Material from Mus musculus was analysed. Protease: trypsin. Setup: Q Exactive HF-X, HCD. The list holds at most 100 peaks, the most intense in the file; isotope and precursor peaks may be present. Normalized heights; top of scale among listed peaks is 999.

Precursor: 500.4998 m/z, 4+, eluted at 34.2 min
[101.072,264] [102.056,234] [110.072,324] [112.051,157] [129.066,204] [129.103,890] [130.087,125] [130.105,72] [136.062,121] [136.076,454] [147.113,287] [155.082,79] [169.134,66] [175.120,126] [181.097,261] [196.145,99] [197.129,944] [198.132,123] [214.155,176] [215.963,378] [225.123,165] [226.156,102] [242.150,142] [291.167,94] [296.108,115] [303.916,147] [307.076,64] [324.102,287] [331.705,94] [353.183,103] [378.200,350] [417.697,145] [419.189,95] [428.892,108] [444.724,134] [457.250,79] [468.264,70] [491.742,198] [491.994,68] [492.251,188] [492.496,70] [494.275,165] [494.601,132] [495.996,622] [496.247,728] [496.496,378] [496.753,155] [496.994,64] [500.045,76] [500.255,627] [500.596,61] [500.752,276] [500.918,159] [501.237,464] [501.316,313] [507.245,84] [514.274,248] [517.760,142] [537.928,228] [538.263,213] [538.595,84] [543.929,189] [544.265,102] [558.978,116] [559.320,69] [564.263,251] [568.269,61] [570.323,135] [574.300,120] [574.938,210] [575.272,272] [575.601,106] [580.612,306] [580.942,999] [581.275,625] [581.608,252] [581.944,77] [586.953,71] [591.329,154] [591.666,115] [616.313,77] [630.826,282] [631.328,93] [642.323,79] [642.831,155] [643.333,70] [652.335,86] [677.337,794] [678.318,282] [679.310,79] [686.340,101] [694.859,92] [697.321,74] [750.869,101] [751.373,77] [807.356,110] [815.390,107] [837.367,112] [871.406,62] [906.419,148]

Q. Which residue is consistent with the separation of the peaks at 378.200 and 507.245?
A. The gap amounts to 129.045; the matching residue is glutamate (E) at residue mass 129.043.

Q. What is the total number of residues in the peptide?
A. Residues: 18.

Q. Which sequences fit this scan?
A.
1. QIQESEHIKVENGESGSK (99%)

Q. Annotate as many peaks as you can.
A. a1 101.072, E immonium 102.056, H immonium 110.072, y1-H2O 129.103, y1-NH3 130.087, y1-H2O isotope 130.105, y1 147.113, a2 214.155, b2-NH3 225.123, b2 242.150, y3 291.167, b3-NH3 353.183, y4 378.200, y12(3+) 428.892, parent-H2O(4+) 495.996, parent-NH3(4+) 496.247, parent-NH3(4+) isotope 496.496, y5 507.245, y10(2+) 517.760, y15(3+) 543.929, y15(3+) isotope 544.265, y6 564.263, b5-H2O 568.269, y11(2+) 574.300, y12(2+) 642.831, y12(2+) isotope 643.333, b11-H2O(2+) 652.335, b6-H2O 697.321, y14(2+) 750.869, y14(2+) isotope 751.373, y8 807.356, y15(2+) 815.390, y9 906.419

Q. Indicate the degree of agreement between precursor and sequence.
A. Expected m/z 500.4986; deviation +2.3 ppm.

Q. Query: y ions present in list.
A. y1, y3, y4, y5, y6, y8, y9, y10, y11, y12, y14 and y15.